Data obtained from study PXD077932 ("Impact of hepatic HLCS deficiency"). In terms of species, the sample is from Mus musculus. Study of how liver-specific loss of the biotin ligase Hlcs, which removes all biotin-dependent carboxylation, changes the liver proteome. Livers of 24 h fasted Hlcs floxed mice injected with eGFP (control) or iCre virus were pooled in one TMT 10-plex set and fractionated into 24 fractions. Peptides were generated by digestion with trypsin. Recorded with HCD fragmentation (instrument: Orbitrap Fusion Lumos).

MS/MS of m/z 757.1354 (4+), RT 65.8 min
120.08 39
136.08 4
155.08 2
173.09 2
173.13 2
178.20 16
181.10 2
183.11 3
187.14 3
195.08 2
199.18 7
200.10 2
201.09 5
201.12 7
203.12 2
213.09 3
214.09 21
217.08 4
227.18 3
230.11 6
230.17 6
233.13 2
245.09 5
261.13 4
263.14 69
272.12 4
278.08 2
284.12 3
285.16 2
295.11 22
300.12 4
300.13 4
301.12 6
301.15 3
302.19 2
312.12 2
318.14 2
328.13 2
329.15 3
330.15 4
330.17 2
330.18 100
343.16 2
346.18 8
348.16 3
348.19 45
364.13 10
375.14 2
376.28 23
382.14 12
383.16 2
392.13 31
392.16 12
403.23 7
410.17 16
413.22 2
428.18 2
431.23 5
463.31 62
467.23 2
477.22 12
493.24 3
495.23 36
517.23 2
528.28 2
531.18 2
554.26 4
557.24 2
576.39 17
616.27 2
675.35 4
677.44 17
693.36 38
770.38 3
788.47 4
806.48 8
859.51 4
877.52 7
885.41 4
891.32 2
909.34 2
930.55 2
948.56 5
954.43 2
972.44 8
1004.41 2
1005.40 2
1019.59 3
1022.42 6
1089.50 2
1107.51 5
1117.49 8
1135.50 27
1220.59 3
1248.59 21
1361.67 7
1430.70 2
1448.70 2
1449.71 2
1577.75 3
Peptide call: LLQDYHDSYLLSETQAEAAAETLSK[+229.1629] (confidence 99%)
Mods: a TMT 6/10/11-plex tag on K25; Chemical formula: C130[13C]4H210N31[15N]O47; Theoretical neutral mass: 3024.5131 Da; Error: -0.2 ppm; Intensity explained: 31%; Bond coverage: 17 of 24; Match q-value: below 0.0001; Source protein: Glutaminase liver isoform, mitochondrial (Gls2, Q571F8); Protein positions: 571-595; Species: Mus musculus; Order taken from the database: Q3-H6, T14-E17
Explained peaks: 376.28 is y1 +K[+229.1629], 463.31 is y2 +S, 576.39 is y3 +L, 677.44 is y4 +T, 806.48 is y5 +E, 877.52 is y6 +A, 948.56 is y7 +A, 1019.59 is y8 +A, 227.18 is b2 +LL, 770.38 is b6, 885.41 is b7 +D, 972.44 is b8 +S, 1135.50 is b9 +Y, 1248.59 is b10 +L, 1361.67 is b11 +L, 1448.70 is b12 +S, 1577.75 is b13 +E, 788.47 is y5-H2O, 859.51 is y6-H2O, 930.55 is y7-H2O, 954.43 is b8-H2O, 1117.49 is b9-H2O, 1430.70 is b12-H2O, 199.18 is a2, 1107.51 is a9, 1220.59 is a10, 272.12 is internal AEA, 301.15 is internal TQA, 329.15 is internal QAE, 343.16 is internal AEAA, 531.18 is internal DYHD, 136.08 is immonium Y, 230.17 is intact tag, 1449.71 is b12+i